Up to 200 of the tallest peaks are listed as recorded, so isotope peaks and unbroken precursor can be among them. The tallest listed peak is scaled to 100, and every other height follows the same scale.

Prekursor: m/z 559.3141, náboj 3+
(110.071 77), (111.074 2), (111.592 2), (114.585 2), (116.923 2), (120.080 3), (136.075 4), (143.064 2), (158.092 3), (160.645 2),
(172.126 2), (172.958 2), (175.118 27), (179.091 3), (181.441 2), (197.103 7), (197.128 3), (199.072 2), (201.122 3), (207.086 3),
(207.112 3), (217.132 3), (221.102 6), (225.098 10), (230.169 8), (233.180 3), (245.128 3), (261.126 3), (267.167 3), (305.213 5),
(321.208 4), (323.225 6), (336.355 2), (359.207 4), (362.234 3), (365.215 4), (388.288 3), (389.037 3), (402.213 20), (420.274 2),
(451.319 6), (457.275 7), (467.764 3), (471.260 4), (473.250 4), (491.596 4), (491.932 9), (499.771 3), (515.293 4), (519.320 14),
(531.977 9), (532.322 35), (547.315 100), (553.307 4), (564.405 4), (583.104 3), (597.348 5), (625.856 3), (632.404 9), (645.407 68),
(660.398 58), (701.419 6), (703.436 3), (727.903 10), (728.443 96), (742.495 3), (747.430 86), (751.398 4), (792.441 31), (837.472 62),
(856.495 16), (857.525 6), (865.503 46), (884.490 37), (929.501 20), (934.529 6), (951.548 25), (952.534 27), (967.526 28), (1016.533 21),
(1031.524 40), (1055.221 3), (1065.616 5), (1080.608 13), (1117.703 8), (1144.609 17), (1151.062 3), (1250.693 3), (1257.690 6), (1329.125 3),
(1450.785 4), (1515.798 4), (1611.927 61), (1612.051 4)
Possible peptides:
1) (tmtpro)-GGGAISHM(ox)LLPFR - almost certain, 99%
PTMs: a TMTpro tag on the N-terminus and oxidation on M8
Formula: C69[13C]7H123N19[15N]2O19S
Theoretical neutral mass: 1674.9200 Da
Precursor error: +0.3 ppm
Bond coverage: 9 of 12
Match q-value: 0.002
Protein match: Epimerase family protein SDR39U1 (Sdr39u1, Q5M8N4)
Protein positions: 164-176
Organism: Mus musculus
Measured neutral mass: 1674.920 Da
Assigned peaks:
- imm H, 110.071
- imm H isotope, 111.074
- imm F, 120.080
- y1-NH3, 158.092
- y1, 175.118
- internal SH-CO, 197.103
- internal IS, 201.122
- internal SH-H2O, 207.086
- internal PF-CO, 217.132
- internal SH, 225.098
- internal PF, 245.128
- internal M(ox)L, 261.126
- intact tag, 305.213
- b1, 362.234
- y3-NH3, 402.213
- internal M(ox)LLP, 471.260
- y4-NH3, 515.293
- a4, 519.320
- y4, 532.322
- b4, 547.315
- prec-H2O+++, 553.307
- a5, 632.404
- y5, 645.407
- b5, 660.398
- y6-CH4SO, 728.443
- b6, 747.430
- y6, 792.441
- a7, 856.495
- y7-CH4SO, 865.503
- b7, 884.490
- y7, 929.501
- y8-CH4SO, 952.534
- b8-CH4SO, 967.526
- y8, 1016.533
- b8, 1031.524
- y9-CH4SO, 1065.616
- b9-CH4SO, 1080.608
- b9, 1144.609
- y12-CH4SO, 1250.693
- b10, 1257.690

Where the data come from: Source organism: Mus musculus. Sample conditions: strain: C57BL/6J; genotype: wild type; mixed in run: ages 6, 15, 24 and 30 months. Proteolysis: trypsin. Data acquired on Orbitrap Fusion Lumos.